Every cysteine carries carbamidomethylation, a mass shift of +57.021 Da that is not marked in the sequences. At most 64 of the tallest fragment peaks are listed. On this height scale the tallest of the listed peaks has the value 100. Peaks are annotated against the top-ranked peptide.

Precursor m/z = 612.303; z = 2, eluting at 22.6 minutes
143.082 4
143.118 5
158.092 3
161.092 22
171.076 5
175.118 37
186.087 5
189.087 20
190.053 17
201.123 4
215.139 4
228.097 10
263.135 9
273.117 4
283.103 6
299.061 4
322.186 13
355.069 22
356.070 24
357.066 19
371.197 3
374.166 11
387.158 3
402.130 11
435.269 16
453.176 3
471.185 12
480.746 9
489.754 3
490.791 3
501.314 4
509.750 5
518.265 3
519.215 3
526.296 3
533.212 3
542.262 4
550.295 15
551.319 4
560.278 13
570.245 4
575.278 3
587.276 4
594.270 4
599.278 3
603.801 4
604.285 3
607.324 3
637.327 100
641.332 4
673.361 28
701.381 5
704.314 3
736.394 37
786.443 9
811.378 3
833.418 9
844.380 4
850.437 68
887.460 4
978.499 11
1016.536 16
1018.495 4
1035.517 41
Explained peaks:
y1-NH3+	158.092
a2+	161.092
b2-H2O+	171.076
y1+	175.118
GQ internal	186.087
b2+	189.087
b3-H2O+	228.097
SGQ internal	273.117
y2+	322.186
b4+	374.166
SGQN internal	387.158
y3+	435.269
b5-NH3+	471.185
y8-H2O++	480.746
y8++	489.754
y9-NH3++	509.750
y9++	518.265
y4+	550.295
b6-NH3+	570.245
b6+	587.276
y5+	637.327
y6+	736.394
y7-NH3+	833.418
y7+	850.437
y8+	978.499
y9-NH3+	1018.495
y9+	1035.517
Putative peptide: TSGQNVSDIFR
Confidence in the match: secure
PTMs: none; Theoretical neutral mass: 1222.5942 Da; Share of listed intensity explained: 64%; Backbone bonds with an ion: 9 of 10; From protein: DNA polymerase delta subunit 2 (POLD2, P49005); Position in protein: 344-354; Residues whose order the peaks leave open: T1-S2

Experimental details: The sample is from Homo sapiens. Conditions of this sample: run type: fraction series; strain: Jurkat; material: cell lysate; extract: ubiquitinated peptides (COFRADIC enrichment); method: Q Exactive. Peptide fragmentation: HCD.